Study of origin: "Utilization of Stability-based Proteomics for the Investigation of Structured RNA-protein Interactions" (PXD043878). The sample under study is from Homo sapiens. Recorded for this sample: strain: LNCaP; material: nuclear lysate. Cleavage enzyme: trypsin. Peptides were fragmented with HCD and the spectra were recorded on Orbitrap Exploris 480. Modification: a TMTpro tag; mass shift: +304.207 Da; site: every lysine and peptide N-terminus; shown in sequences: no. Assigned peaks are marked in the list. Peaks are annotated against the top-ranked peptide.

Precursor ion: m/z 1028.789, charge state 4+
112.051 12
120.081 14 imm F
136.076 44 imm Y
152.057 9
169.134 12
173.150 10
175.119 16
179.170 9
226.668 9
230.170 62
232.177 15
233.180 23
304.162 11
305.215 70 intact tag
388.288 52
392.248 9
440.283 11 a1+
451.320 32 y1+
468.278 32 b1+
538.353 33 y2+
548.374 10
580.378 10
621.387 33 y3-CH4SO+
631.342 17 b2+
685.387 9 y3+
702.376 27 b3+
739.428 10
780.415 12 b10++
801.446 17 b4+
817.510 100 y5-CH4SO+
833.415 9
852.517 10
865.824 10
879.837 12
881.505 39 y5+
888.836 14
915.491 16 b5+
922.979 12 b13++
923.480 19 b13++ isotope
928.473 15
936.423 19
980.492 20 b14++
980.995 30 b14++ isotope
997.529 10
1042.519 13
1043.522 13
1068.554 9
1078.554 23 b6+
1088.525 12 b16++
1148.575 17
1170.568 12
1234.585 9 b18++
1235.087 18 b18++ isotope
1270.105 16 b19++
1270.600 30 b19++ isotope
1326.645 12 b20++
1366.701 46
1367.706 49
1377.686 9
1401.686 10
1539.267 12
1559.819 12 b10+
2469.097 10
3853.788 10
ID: YYAVNYPLRDGIDDESYEAIFKPVM[Oxidation]SK, almost certain
Modified residues: oxidation on M25; Matched intensity: 55%; Cleavages seen: 17 of 26; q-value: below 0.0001; Source protein: Histone deacetylase 1 (HDAC1, Q13547); Residues: 221-247; Measured neutral mass: 4111.127 Da